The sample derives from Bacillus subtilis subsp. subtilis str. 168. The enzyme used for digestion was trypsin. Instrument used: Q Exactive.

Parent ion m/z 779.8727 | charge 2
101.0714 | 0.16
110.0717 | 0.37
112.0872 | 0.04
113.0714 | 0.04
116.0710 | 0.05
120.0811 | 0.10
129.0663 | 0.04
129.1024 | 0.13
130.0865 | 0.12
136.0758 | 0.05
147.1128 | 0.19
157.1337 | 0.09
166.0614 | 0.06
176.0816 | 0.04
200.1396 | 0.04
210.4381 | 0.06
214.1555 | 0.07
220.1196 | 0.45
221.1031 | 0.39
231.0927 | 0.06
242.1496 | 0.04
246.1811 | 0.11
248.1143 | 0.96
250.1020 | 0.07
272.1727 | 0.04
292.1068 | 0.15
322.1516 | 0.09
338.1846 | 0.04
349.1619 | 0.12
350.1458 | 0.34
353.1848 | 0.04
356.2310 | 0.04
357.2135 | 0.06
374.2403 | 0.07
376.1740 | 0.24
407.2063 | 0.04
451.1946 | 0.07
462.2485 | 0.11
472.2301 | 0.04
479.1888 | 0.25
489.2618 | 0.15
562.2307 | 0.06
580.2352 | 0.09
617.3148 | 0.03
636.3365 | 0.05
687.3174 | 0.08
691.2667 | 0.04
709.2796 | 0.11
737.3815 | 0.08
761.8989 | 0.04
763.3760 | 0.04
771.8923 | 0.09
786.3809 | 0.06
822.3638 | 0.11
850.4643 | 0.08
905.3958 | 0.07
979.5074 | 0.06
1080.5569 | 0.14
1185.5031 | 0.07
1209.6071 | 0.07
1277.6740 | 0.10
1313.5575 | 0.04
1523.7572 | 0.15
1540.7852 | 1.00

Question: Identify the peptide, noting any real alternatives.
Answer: (pyro)-QTHETELTFDQVK (99%)

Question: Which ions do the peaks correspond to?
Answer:
101.07	imm. Q
110.07	imm. H
120.08	imm. F
129.10	y1-H2O
130.09	y1-NH3
147.11	y1
246.18	y2
322.15	a3
350.15	b3
356.23	y3-H2O
357.21	y3-NH3
374.24	y3
451.19	a4
479.19	b4
489.26	y4
562.23	b5-H2O
580.24	b5
636.34	y5
691.27	b6-H2O
709.28	b6
737.38	y6
822.36	b7
850.46	y7
905.40	b8-H2O
979.51	y8
1080.56	y9
1185.50	b10
1209.61	y10
1313.56	b11

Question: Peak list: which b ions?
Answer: b3, b4, b5, b6, b7, b10 and b11.

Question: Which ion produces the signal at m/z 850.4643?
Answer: m/z 850.4643, ion y7, the last 7 residues (LTFDQVK), charge 1+.